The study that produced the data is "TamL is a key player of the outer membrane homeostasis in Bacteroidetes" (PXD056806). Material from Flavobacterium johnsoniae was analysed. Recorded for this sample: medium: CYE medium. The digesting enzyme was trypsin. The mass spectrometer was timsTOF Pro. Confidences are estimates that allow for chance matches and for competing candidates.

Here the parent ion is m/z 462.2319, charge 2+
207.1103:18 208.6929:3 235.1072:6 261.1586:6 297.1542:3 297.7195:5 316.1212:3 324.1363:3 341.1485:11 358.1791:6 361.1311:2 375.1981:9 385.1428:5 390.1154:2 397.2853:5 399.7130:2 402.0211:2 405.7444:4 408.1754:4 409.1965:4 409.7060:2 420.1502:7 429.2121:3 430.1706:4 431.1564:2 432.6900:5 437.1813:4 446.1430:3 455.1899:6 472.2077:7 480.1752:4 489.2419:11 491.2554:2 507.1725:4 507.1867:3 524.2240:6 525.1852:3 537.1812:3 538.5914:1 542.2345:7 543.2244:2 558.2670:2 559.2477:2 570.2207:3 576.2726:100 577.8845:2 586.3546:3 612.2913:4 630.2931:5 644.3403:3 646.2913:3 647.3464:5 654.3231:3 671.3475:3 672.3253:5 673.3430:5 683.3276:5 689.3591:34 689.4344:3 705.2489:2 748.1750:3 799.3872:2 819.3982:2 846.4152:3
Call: SFISNNNK
How sure: 0.99
Other possibilities: nothing close
Chemical formula: C39H62N12O14
Monoisotopic mass: 922.4508 Da
Share of listed intensity explained: 53%
Cleavages seen: 5 of 7
From protein: Lipocalin-like domain-containing protein (SAMN05444388_103242, A0A1M5KWN4)
Location: 78-85
Neutral mass: 922.449 Da
Cleavage: one end was not made by the enzyme
Residues whose order the peaks leave open: S1-F2, N7-K8
Labelled peaks: 261.1586: y2, 375.1981: y3, 489.2419: y4, 576.2726: y5, 689.3591: y6, 235.1072: b2, 558.2670: y5-H2O, 559.2477: y5-NH3, 671.3475: y6-H2O, 672.3253: y6-NH3, 819.3982: y7-NH3, 207.1103: a2, 429.2121: int. ISNN, 430.1706: int. SNNN